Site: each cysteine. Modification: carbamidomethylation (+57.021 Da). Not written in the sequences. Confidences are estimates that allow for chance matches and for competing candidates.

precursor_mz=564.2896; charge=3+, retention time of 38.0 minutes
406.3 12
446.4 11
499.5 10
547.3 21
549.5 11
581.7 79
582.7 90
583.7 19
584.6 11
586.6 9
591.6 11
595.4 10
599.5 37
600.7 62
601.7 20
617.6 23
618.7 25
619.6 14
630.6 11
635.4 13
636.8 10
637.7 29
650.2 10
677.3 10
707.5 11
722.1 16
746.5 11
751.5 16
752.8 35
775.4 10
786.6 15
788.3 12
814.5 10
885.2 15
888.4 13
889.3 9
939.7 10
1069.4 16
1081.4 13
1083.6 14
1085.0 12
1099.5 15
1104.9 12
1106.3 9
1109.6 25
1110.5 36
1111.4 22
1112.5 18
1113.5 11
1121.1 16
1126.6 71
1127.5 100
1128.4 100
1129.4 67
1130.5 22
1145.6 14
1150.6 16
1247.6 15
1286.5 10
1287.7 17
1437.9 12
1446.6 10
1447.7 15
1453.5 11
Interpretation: KLM[+15.9949]HSSSLNNTSISR
How sure: 0.90
Mods: oxidation on M3
Molecular formula: C68H119N23O25S
Precursor error: +0.1 ppm
Species: Mus musculus
Marked peaks: 406.3: c_3, 446.4: z_4, 547.3: z_5, 775.4: z_7, 888.4: z_8, 1145.6: c_10, 1286.5: z_12, 1446.6: c_13

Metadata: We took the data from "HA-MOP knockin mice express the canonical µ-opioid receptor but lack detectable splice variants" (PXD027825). Species of origin: Mus musculus. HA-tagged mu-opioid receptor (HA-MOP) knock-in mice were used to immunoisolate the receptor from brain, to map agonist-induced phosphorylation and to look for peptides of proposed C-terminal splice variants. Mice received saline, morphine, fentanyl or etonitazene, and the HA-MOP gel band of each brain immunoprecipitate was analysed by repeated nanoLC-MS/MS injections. Sample details: material: brain HA immunoprecipitate, HA-MOP gel band; genotype: HA-MOP knock-in (HA-tagged Oprm1); treatment: etonitazene; dose: 30 µg/kg i.p; time: 30 min; extract: anti-HA immunoprecipitation, in-gel tryptic digest. Protease used: trypsin. Note that the data were acquired on LTQ Orbitrap Velos with ETD fragmentation. MS2 resolution: low (0.5 m/z tolerance).